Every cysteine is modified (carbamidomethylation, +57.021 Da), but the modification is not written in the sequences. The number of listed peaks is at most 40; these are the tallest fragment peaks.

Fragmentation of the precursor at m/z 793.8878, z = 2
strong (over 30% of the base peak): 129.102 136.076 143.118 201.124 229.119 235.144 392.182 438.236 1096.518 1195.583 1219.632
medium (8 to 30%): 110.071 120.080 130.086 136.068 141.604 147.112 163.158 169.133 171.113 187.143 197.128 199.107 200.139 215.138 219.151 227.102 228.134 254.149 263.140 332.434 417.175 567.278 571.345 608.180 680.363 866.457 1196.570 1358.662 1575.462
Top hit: DIYVDDSVLEYQK
How sure: 0.99
Alternatives: none
Modifications: none
Calculated mass: 1585.7512 Da
Error: +6.2 ppm
Intensity explained: 63%
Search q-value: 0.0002
Protein match: GHMP kinase, N-terminal domain protein (ANACAC_01002, B0MBI1)
Position in protein: 22-34
Taxon: Anaerostipes caccae
Precursor neutral mass: 1585.761 Da
Residues whose order the peaks leave open: D1-I2, S7-V8, Y11-Q12
Fragment ions: 147.112: y1; 438.236: y3; 567.278: y4; 680.363: y5; 866.457: y7; 1096.518: y9; 1195.583: y10; 1358.662: y11; 229.119: b2; 392.182: b3; 129.102: y1-18; 130.086: y1-17; 201.124: a2; 235.144: internal YV-28; 263.140: internal YV; 136.076: imm(Y)

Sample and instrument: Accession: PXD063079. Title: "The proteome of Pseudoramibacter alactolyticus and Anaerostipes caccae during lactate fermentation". Species listed for the study: Anaerostipes caccae and Pseudoramibacter alactolyticus. The sample: material: cells; time: mid-exponential phase. The protease here was trypsin. These are HCD spectra acquired on Q Exactive.